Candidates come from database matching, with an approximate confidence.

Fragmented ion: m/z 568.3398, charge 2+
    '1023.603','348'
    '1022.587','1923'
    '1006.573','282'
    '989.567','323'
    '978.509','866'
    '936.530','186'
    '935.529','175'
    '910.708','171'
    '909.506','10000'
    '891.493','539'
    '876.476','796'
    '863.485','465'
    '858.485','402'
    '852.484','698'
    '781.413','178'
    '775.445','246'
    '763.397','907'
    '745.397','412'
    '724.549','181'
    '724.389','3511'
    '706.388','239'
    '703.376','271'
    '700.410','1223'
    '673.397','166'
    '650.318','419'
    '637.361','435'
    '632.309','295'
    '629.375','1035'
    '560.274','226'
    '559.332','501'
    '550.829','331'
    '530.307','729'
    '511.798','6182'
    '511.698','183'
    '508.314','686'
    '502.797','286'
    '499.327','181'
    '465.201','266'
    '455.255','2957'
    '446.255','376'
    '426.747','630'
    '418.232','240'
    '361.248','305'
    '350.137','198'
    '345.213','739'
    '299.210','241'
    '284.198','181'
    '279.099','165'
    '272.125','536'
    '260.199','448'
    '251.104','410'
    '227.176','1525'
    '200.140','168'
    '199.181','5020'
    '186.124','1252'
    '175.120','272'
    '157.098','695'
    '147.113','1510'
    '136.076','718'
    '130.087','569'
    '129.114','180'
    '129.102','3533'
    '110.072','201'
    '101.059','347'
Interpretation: ILGKSEFTLK [0.99]
Chemical formula: C53H90N12O15 | Calculated mass: 1134.6649 Da | Mass error: +0.2 ppm | Intensity explained: 77% | Cleavages seen: 9 of 9 | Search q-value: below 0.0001 | Protein match: Chromosome partitioning protein ParA (Celly_2706, F0RAG0) | Observed mass: 1134.665 Da | Order not fixed by the main ion series: none
Peak assignments: {"y1": 147.11, "y2": 260.20, "y3": 361.25, "y4": 508.31, "y5": 637.36, "y6": 724.39, "y7": 852.48, "y7 2+": 426.75, "y8": 909.51, "y8 2+": 455.26, "y9": 1022.59, "y9 2+": 511.80, "b2": 227.18, "b3": 284.20, "b5": 499.33, "b7": 775.45, "b8": 876.48, "b9": 989.57, "y1-H2O": 129.10, "y1-NH3": 130.09, "y6-H2O": 706.39, "y7-NH3 2+": 418.23, "y8-H2O": 891.49, "y8-H2O 2+": 446.26, "y9-H2O 2+": 502.80, "b8-H2O": 858.49, "a2": 199.18, "p-H2O 2+": 559.33, "int. GK": 186.12, "int. LGK": 299.21, "int. SEFT": 465.20}
Probably mixed in: GVDYAVNLQR/2 at m/z 567.80, with b2 157.10, y1 175.12, b3 272.13, y4 530.31, y5 629.38, y6 700.41

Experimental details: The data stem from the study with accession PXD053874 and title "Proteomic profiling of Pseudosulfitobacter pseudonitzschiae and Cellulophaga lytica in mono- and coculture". Species listed for the study: Cellulophaga lytica and Pseudosulfitobacter pseudonitzschiae. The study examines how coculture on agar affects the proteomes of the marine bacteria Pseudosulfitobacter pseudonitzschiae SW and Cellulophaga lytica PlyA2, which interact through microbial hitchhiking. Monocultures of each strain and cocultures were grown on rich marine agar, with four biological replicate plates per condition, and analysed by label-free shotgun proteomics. The sample: material: cells from agar colonies; medium: RMAR agar (1.2% agar). Protein digestion was performed with trypsin. Spectra from Orbitrap Exploris 480, fragmentation method HCD.